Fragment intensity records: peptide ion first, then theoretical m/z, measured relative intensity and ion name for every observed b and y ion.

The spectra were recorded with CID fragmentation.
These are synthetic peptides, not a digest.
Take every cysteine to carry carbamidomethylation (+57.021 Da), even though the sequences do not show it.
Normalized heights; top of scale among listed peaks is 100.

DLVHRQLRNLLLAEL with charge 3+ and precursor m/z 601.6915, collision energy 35
229.12 [1] b2, 233.13 [1] b4^2, 261.14 [4] y2,
311.18 [1] b5^2, 328.19 [1] b3, 332.18 [3] y3,
375.21 [1] b6^2, 431.75 [1] b7^2, 445.27 [2] y4,
465.25 [1] b4, 471.29 [1] y8^2, 509.80 [1] b8^2,
527.83 [1] y9^2, 558.35 [97] y5, 566.82 [1] b9^2,
591.86 [1] y10^2, 621.35 [1] b5, 623.36 [1] b10^2,
669.91 [1] y11^2, 671.43 [1] y6, 679.90 [16] b11^2,
736.45 [38] b12^2, 738.44 [2] y12^2, 749.41 [1] b6,
771.96 [65] b13^2, 785.48 [1] y7, 787.98 [3] y13^2,
836.49 [100] b14^2, 844.52 [1] y14^2, 862.49 [1] b7,
941.58 [1] y8, 1018.59 [1] b8, 1054.66 [1] y9

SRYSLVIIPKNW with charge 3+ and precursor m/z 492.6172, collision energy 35
204.11 [1] b3^2, 205.10 [19] y1, 244.14 [1] b2,
272.65 [7] y4^2, 304.16 [1] b5^2, 319.14 [1] y2,
329.19 [9] y5^2, 353.70 [9] b6^2, 385.73 [9] y6^2,
407.20 [2] b3, 410.24 [23] b7^2, 435.27 [3] y7^2,
447.24 [7] y3, 466.78 [100] b8^2, 515.31 [1] b9^2,
544.29 [82] y4, 579.36 [1] b10^2, 607.32 [6] b5,
636.38 [10] b11^2, 657.37 [9] y5, 694.91 [1] y11^2,
706.39 [12] b6, 770.46 [7] y6, 819.47 [18] b7,
869.52 [1] y7, 932.56 [2] b8

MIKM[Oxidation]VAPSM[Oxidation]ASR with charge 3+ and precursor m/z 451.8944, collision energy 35
131.58 [1] y2^2, 167.10 [1] y3^2, 175.12 [2] y1,
187.12 [1] b3^2, 240.62 [1] y4^2, 245.13 [7] b2,
262.15 [2] y2, 284.13 [1] y5^2, 310.17 [6] b5^2,
332.66 [93] y6^2, 333.19 [93] y3, 345.69 [92] b6^2,
368.18 [11] y7^2, 373.23 [1] b3, 394.21 [5] b7^2,
417.71 [1] y8^2, 437.73 [6] b8^2, 480.22 [4] y4,
491.23 [1] y9^2, 511.25 [2] b9^2, 520.26 [2] b4,
546.77 [8] b10^2, 555.28 [19] y10^2, 567.26 [6] y5,
590.28 [2] b11^2, 611.82 [10] y11^2, 619.33 [10] b5,
664.31 [100] y6, 690.37 [33] b6, 735.35 [1] y7,
834.41 [1] y8, 874.45 [1] b8, 981.45 [1] y9

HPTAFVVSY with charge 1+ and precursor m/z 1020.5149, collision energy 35
336.17 [2] b3, 368.18 [2] y3, 407.20 [4] b4,
467.25 [4] y4, 554.27 [14] b5, 614.32 [4] y5,
653.34 [50] b6, 685.36 [4] y6, 752.41 [100] b7,
786.40 [18] y7, 839.44 [51] b8, 883.46 [46] y8